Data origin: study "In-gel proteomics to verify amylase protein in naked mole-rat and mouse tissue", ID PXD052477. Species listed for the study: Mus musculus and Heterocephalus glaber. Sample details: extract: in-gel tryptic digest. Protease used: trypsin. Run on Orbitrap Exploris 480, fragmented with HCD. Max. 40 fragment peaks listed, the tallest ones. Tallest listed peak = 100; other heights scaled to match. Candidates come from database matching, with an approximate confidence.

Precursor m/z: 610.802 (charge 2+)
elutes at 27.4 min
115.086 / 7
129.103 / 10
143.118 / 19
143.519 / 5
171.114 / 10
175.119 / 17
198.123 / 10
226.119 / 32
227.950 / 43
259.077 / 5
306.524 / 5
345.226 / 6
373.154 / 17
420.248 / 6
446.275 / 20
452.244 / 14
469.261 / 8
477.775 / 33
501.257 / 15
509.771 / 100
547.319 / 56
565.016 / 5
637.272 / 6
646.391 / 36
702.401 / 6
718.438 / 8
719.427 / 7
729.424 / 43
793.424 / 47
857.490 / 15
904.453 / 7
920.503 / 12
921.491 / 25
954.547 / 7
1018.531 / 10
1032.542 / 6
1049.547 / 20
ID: SDPQM(+15.99)VTSALR
ID confidence: 0.99
Chemical formula: C49H85N15O19S | Calculated monoisotopic mass: 1219.5867 Da | Backbone bonds with an ion: 7 of 10 | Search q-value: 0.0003 | Precursor neutral mass: 1219.589 Da | Residues the ladder does not order: S1-D2, S8-L10
Fragment assignments:
175.119 → y1
446.275 → y4
547.319 → y5
646.391 → y6
793.424 → y7
921.491 → y8
1018.531 → y9
509.771 → y9++
729.424 → y7-CH4SO
857.490 → y8-CH4SO
904.453 → y8-NH3
452.244 → y8-H2O++
477.775 → y9-CH4SO++
501.257 → y9-NH3++
198.123 → int PQ-CO
226.119 → int PQ
373.154 → int PQM(+15.99)